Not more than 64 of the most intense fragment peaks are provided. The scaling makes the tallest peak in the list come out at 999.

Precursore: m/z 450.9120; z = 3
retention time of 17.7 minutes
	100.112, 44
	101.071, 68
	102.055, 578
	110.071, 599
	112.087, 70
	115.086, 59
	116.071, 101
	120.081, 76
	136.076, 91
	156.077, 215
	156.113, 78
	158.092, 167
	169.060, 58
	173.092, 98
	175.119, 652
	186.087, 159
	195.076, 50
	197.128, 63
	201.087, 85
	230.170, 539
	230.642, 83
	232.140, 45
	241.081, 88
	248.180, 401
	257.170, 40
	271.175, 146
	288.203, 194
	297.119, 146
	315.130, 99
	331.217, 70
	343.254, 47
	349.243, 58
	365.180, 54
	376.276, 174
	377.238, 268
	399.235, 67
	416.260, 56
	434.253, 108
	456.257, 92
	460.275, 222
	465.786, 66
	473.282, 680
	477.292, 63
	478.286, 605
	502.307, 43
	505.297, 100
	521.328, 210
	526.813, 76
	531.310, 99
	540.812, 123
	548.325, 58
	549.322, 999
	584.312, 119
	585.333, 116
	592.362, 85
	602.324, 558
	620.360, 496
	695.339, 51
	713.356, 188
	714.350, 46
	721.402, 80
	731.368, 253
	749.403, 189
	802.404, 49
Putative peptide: (+229.16)-FTAAEEGQLR (99%)
Modified residues: a TMT 6/10/11-plex tag on the N-terminus
Elemental formula: C56[13C]4H96N15[15N]O19
Precursor error: -0.0 ppm
Backbone bonds with an ion: 9 of 9
From protein: CgABP260 (Q90WF0)
Position in protein: 1017-1026
Protein's organism: Gallus gallus
Measured neutral mass: 1349.714 Da
Peak identities:
101.07 Q immonium
102.06 E immonium
112.09 R-NH3 immonium
120.08 F immonium
158.09 y1-NH3
173.09 internal TA
175.12 y1
186.09 internal GQ
201.09 internal AE
230.17 intact tag
271.18 y2-NH3
288.20 y2
297.12 internal EGQ-H2O
315.13 internal EGQ
349.24 a1
377.24 b1
399.24 y3-NH3
416.26 y3
456.26 y4-NH3
460.28 b2-H2O
473.28 y4
478.29 b2
521.33 a3
531.31 b3-H2O
549.32 b3
584.31 y5-H2O
592.36 a4
602.32 y5
620.36 b4
713.36 y6-H2O
721.40 a5
731.37 y6
749.40 b5
802.40 y7

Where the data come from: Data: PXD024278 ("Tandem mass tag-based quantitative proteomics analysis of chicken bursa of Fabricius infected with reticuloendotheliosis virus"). Biological source: Gallus gallus. Recorded for this sample: strain: specific-pathogen-free chicken; material: bursa of Fabricius; fraction: 5. Proteins were proteolysed with trypsin. The spectra come from Q Exactive Plus, and fragmentation was by HCD.